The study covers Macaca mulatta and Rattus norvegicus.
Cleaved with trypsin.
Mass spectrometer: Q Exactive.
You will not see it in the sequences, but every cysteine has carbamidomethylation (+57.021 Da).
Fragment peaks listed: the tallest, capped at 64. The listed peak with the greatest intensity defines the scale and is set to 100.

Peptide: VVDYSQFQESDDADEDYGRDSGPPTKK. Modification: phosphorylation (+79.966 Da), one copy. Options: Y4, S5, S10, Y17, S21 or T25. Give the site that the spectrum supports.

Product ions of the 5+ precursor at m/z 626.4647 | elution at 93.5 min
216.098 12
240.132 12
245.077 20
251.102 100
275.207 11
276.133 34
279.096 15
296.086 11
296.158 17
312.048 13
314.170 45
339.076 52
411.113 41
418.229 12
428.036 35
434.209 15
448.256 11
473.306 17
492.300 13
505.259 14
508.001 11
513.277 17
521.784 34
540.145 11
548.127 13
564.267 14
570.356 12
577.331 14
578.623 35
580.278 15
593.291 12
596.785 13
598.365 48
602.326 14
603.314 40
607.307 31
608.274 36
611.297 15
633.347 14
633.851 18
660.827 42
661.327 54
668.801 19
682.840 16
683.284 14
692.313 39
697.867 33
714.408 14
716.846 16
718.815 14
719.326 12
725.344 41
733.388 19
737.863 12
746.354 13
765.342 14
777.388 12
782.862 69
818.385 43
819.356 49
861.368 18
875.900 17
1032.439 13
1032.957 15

The modification sits at S10, so the peptide is VVDYSQFQES[Phospho]DDADEDYGRDSGPPTKK. When tested against b5+ at 564.267 and b6+ at 692.313, the placement at S10 holds and the placement at S5 does not. The assignment to S10 agrees with b5+ at 564.267 and b6+ at 692.313, while the assignment to Y4 does not. Evidence: y12++ at 660.827, y14++ at 782.862 and y15++ at 818.385. Fits S10. Does not fit Y17.

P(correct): 98%
Ion assignments: 275.207 y2+, 296.158 b3-H2O+, 314.170 b3+, 473.306 y4+, 513.277 y10-NH3++, 521.784 y10++, 564.267 b5+, 570.356 y5+, 603.314 y11++, 660.827 y12++, 661.327 y12++ M+1, 692.313 b6+, 714.408 y7+, 716.846 y13-NH3++, 725.344 y13++, 782.862 y14++, 818.385 y15++, 875.900 y16++, 1032.439 y19-H3PO4++